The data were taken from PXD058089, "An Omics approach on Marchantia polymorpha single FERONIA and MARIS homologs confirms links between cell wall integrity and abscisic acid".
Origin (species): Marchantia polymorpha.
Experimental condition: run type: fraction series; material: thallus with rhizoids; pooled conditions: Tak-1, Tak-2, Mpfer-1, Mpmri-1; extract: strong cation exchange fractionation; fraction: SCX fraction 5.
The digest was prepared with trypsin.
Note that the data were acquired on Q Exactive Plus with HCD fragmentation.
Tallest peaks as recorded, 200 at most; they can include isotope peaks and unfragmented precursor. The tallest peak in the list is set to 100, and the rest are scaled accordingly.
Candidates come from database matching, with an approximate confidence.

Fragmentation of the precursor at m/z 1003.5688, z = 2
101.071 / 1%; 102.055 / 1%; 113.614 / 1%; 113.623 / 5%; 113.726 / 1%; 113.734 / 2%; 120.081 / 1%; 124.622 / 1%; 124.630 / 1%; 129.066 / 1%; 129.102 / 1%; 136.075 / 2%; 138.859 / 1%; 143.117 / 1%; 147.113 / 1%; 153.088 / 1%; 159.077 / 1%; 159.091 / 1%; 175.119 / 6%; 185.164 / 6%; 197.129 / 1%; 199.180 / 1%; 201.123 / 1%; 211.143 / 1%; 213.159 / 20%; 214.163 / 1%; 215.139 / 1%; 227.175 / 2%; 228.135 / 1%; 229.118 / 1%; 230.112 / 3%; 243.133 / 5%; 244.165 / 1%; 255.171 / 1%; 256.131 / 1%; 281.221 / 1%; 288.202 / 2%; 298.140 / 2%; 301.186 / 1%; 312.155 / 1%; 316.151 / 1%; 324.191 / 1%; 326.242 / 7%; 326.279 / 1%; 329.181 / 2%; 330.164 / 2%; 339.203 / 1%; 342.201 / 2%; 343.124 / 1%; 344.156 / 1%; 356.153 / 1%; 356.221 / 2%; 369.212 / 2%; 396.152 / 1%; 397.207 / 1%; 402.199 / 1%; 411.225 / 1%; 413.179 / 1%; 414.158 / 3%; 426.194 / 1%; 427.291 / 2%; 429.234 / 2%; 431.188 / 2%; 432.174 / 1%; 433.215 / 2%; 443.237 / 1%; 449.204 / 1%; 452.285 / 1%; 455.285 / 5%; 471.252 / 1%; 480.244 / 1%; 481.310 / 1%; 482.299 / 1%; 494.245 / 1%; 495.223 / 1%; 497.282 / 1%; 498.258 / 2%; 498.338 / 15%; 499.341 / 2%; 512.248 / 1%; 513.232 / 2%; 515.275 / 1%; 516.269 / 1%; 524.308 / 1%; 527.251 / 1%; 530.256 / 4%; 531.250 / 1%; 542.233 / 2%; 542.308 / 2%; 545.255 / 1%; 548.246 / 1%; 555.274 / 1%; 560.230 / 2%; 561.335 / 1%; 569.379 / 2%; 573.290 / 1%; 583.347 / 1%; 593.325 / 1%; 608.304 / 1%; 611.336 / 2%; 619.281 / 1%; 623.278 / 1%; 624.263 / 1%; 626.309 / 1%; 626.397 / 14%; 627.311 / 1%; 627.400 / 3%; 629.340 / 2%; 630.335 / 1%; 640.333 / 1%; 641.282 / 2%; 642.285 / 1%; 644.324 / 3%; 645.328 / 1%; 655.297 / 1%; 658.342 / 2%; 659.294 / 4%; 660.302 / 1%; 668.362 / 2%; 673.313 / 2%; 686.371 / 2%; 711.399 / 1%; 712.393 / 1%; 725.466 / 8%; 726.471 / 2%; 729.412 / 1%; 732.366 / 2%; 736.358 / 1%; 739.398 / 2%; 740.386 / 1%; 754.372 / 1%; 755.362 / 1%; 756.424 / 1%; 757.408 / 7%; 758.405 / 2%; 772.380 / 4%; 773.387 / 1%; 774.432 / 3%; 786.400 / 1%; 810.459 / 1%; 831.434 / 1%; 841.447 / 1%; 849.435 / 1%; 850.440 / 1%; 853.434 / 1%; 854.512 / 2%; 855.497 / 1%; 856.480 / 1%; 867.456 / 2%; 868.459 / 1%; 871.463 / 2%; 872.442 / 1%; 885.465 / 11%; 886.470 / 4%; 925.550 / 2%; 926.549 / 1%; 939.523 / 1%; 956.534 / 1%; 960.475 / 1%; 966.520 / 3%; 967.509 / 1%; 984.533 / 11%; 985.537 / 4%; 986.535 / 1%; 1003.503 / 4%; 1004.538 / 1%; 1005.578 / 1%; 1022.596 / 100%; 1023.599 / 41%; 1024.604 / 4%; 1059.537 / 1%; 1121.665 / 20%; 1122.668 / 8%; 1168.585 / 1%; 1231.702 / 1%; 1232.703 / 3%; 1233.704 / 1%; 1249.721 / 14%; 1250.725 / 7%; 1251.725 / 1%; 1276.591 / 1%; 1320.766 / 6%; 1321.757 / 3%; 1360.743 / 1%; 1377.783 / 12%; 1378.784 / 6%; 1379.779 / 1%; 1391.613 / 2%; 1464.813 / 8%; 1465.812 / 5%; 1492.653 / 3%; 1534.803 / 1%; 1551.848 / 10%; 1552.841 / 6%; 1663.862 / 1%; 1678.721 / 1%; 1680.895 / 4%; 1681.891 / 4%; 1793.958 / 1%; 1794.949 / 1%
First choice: VLIESSGAQVPAEVGAPLLR - 99%
Modified residues: none
Calculated mass: 2005.1208 Da
Precursor mass error: +1.1 ppm
Backbone bonds with an ion: 17 of 19
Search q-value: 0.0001
Protein: Probable glucan 1,3-alpha-glucosidase (AXG93_2139s1020, A0A176WKH6)
Protein positions: 905-924
Order not fixed by the main ion series: V1-L2, P17-L18
Fragment matches:
| m/z | ion |
|---|---|
| 101.071 | Q immonium |
| 102.055 | E immonium |
| 129.066 | int GA |
| 175.119 | y1 |
| 185.164 | a2 |
| 197.129 | int VP |
| 199.180 | int LI-CO |
| 201.123 | int EV-CO |
| 211.143 | int PL |
| 213.159 | b2 |
| 214.163 | b2 13C |
| 215.139 | int IE-CO |
| 227.175 | int LI |
| 228.135 | int QV |
| 229.118 | int EV |
| 243.133 | int IE |
| 288.202 | y2 |
| 298.140 | int PAE |
| 312.155 | int IES-H2O |
| 326.242 | b3 |
| 330.164 | int IES |
| 339.203 | int GAPL |
| 344.156 | int SGAQ |
| 397.207 | int VPAE |
| 427.291 | a4 |
| 455.285 | b4 |
| 481.310 | y4-NH3 |
| 498.338 | y4 |
| 499.341 | y4 13C |
| 524.308 | b5-H2O |
| 561.335 | y11 2+ |
| 569.379 | y5 |
| 611.336 | b6-H2O |
| 626.397 | y6 |
| 627.400 | y6 13C |
| 668.362 | b7-H2O |
| 686.371 | b7 |
| 725.466 | y7 |
| 726.471 | y7 13C |
| 729.412 | a8 |
| 739.398 | b8-H2O |
| 757.408 | b8 |
| 758.405 | b8 13C |
| 854.512 | y8 |
| 867.456 | b9-H2O |
| 868.459 | b9-H2O 13C |
| 885.465 | b9 |
| 886.470 | b9 13C |
| 925.550 | y9 |
| 926.549 | y9 13C |
| 956.534 | a10 |
| 966.520 | b10-H2O |
| 967.509 | b10-NH3 |
| 984.533 | b10 |
| 985.537 | b10 13C |
| 986.535 | b10 13C2 |
| 1005.578 | y10-NH3 |
| 1022.596 | y10 |
| 1023.599 | y10 13C |
| 1024.604 | y10 13C2 |
| 1121.665 | y11 |
| 1122.668 | y11 13C |
| 1231.702 | y12-H2O |
| 1232.703 | y12-NH3 |
| 1233.704 | y12-NH3 13C |
| 1249.721 | y12 |
| 1250.725 | y12 13C |
| 1251.725 | y12 13C2 |
| 1320.766 | y13 |
| 1377.783 | y14 |
| 1378.784 | y14 13C |
| 1379.779 | y14 13C2 |
| 1464.813 | y15 |
| 1465.812 | y15 13C |
| 1551.848 | y16 |
| 1552.841 | y16 13C |
| 1663.862 | y17-NH3 |
| 1680.895 | y17 |
| 1681.891 | y17 13C |
| 1793.958 | y18 |
| 1794.949 | y18 13C |